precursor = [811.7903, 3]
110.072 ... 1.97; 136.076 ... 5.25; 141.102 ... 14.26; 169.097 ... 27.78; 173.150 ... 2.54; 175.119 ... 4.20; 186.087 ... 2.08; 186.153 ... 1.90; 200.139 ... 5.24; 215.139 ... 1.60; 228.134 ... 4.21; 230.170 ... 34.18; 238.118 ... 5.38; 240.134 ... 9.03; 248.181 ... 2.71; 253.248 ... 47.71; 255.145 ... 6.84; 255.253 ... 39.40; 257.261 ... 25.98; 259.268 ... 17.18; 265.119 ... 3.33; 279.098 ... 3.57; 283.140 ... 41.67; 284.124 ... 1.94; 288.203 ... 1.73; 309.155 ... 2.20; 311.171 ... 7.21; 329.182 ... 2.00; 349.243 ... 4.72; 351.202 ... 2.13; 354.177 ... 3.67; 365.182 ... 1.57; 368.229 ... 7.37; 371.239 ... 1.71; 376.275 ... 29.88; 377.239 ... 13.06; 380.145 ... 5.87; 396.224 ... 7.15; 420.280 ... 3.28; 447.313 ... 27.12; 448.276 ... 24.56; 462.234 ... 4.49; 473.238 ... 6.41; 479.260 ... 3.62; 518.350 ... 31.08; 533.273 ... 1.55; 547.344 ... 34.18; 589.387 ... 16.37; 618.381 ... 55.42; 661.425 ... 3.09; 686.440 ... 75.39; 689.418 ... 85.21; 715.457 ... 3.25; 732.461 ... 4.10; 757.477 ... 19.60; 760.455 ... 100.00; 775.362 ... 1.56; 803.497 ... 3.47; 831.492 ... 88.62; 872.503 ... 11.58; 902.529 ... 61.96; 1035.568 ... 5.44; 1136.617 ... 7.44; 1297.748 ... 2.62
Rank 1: (tmt)-FAVAAAAAPANITYDAPAAAK(tmt)
Estimated probability: 0.99
Competing matches: none found
Mods: a TMT 6/10/11-plex tag on the N-terminus and a TMT 6/10/11-plex tag on K21 | Monoisotopic mass: 2432.3469 Da | Mass error: +0.9 ppm | Intensity explained: 82% | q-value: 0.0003 | Organism: Pisum sativum | Observed mass: 2432.349 Da
Peak identities:
- 376.275: y1
- 447.313: y2
- 518.350: y3
- 589.387: y4
- 686.440: y5
- 757.477: y6
- 872.503: y7
- 1035.568: y8
- 1136.617: y9
- 377.239: b1
- 448.276: b2
- 547.344: b3
- 618.381: b4
- 689.418: b5
- 760.455: b6
- 831.492: b7
- 902.529: b8
- 1297.748: b12
- 349.243: a1
- 420.280: a2
- 661.425: a5
- 732.461: a6
- 803.497: a7
- 141.102: int AP-CO
- 169.097: int AP
- 186.087: int AN
- 200.139: int NI-CO
- 215.139: int IT
- 228.134: int NI
- 240.134: int AAP
- 265.119: int TY
- 279.098: int YD
- 283.140: int PAN
- 284.124: int DAP
- 311.171: int AAAP
- 329.182: int NIT
- 354.177: int APAN
- 380.145: int TYD
- 396.224: int PANI
- 136.076: Y immonium
- 230.170: tag ion

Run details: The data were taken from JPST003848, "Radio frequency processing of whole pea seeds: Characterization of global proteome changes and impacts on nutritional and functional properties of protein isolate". Origin (species): Lathyrus oleraceus subsp. oleraceus. Recorded for this sample: material: seed protein isolate. Enzymatic digestion was performed using trypsin. Acquired on Q Exactive.